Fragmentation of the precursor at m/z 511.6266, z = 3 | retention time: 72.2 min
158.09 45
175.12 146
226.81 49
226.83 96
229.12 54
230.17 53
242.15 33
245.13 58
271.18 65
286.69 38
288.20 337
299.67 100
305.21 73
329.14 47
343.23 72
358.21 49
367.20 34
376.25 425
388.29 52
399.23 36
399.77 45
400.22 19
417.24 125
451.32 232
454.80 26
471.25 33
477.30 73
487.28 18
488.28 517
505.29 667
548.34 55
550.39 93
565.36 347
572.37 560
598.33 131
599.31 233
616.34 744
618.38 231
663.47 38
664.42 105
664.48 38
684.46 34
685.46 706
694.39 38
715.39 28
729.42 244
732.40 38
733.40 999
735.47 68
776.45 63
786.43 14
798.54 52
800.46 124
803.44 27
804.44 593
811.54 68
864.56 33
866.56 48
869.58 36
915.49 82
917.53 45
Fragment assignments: y1 +R at 175.12; y2 +I at 288.20; y3 +E at 417.24; y4 +A at 488.28; y5 +Q at 616.34; y6 +L at 729.42; y7 +A at 800.46; y8 +D at 915.49; b1 +[TMTpro]-A at 376.25; b2 +E at 505.29; b3 +L at 618.38; b4 +D at 733.40; b5 +A at 804.44; b6 +L at 917.53; y1-NH3 at 158.09; y2-NH3 at 271.18; y3-H2O at 399.23; y3-NH3 at 400.22; y4-NH3 at 471.25; y5-H2O at 598.33; y5-NH3 at 599.31; y5-H2O 2+ at 299.67; b2-H2O at 487.28; b4-H2O at 715.39; b5-H2O at 786.43; a2 at 477.30; a5 at 776.45; int. LD at 229.12; int. LQ at 242.15; int. QAE at 329.14; cleaved tag at 305.21
First choice: [TMTpro]-AELDALQAEIR [99%]
Mods: a TMTpro tag on the N-terminus
Calculated mass: 1531.8531 Da
Error: +3.2 ppm
Cleavages seen: 10 of 10
Precursor neutral mass: 1531.858 Da
Probable co-eluting peptide: [TMTpro]-APVILAVNK[TMTpro] (3+), giving y1 at 451.32; y2 at 565.36; b3 at 572.37; b4 at 685.46; y4 at 735.47; b5 at 798.54; b6 at 869.58

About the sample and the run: For digestion, trypsin was used. Spectra were acquired on Orbitrap Fusion Lumos.